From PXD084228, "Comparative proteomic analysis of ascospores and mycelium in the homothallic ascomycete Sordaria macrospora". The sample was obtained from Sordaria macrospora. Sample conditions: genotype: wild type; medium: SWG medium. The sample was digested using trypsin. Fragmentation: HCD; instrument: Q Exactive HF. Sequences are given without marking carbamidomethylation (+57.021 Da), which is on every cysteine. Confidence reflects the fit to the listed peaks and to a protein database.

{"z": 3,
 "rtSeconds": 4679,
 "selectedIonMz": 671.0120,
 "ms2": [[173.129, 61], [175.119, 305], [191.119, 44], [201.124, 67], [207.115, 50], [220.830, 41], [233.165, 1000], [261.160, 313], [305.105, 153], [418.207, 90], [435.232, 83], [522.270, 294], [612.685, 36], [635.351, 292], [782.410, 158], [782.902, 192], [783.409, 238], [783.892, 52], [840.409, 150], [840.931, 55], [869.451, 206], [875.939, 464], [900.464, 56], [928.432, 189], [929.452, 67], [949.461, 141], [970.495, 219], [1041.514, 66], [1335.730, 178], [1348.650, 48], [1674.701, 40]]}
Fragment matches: [(173.129, "int. IS-CO"), (175.119, "y1"), (201.124, "int. IS"), (233.165, "a2"), (261.160, "b2"), (418.207, "y3-NH3"), (435.232, "y3"), (522.270, "y4"), (635.351, "y5"), (782.410, "y6"), (840.409, "y15^2+"), (869.451, "y7"), (875.939, "y16^2+"), (928.432, "b9"), (949.461, "y17^2+"), (970.495, "y8"), (1041.514, "b10")]
Proposed peptide: LFADSSTIALTSFISPYR with a sodium ion in place of a proton (+21.982 Da); the site is not settled (0.90)
From protein: Adenylyl-sulfate kinase (SMACR_08456, A0A8S8ZC33)
Species: Sordaria macrospora
Precursor neutral mass: 2010.014 Da